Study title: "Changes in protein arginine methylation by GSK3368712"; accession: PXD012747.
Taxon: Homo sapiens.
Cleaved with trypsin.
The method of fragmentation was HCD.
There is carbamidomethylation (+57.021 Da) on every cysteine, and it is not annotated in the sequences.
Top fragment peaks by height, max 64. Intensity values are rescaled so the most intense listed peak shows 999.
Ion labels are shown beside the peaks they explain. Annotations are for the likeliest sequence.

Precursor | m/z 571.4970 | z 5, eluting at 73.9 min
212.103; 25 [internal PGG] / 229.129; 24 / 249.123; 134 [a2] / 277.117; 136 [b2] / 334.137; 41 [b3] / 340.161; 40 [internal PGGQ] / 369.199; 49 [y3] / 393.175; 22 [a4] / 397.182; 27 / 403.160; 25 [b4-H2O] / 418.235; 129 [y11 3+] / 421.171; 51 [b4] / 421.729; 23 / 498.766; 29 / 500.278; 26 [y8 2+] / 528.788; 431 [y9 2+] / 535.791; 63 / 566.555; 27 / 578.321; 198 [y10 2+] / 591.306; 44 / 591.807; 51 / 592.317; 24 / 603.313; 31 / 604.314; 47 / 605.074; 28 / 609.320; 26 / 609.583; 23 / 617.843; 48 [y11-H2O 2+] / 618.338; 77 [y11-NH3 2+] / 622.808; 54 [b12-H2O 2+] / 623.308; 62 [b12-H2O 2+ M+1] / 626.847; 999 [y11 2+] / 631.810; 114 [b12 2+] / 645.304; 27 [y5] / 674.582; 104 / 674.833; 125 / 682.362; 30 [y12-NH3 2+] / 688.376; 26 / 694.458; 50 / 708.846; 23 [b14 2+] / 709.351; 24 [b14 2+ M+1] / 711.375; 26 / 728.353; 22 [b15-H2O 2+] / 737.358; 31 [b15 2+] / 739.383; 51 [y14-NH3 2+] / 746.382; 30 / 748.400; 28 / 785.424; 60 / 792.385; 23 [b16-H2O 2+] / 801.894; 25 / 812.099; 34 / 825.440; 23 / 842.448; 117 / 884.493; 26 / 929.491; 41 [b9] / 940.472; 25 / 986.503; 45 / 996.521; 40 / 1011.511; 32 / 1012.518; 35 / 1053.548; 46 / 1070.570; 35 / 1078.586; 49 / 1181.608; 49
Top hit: FEGSPGGLR[Dimethyl]FEGPGGQPVGGLR[Dimethyl]FEGHR
Certainty: 80%
Neutral mass: 2852.449 Da